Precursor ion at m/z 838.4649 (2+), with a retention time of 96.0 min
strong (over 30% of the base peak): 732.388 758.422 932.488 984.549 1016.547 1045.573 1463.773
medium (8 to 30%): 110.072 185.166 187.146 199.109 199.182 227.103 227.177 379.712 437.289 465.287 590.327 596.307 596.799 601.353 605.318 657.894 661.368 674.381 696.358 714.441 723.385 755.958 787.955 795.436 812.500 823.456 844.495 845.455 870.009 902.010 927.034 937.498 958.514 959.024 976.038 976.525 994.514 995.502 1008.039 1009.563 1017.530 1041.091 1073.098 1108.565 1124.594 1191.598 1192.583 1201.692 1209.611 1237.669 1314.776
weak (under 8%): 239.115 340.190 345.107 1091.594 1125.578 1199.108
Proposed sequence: LVPELDTIVPLESTK with a sodium ion in place of a proton (+21.982 Da); the site is not settled, probability 40%
Observed mass: 1674.915 Da
Assignments:
- a(2), 185.166
- int. PEL, 340.190
- y(6), 696.358
- y(13)-H2O 2+, 723.385
- y(13) 2+, 732.388
- y(7), 795.436
- y(9), 1009.563
- y(10), 1124.594
- y(11), 1237.669
- y(13), 1463.773

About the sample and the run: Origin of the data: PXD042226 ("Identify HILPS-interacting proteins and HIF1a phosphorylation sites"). The biological material was derived from Homo sapiens. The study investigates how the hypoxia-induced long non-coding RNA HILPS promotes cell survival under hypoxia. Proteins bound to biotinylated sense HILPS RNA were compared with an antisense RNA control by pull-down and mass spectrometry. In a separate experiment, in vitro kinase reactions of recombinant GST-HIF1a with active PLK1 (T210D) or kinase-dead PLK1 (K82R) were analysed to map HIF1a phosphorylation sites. Conditions of this sample: material: RNA pull-down eluate; treatment: bait: biotinylated antisense HILPS RNA (control). Proteins were subjected to digestion with trypsin. Spectra were acquired by HCD fragmentation; the instrument was Q Exactive.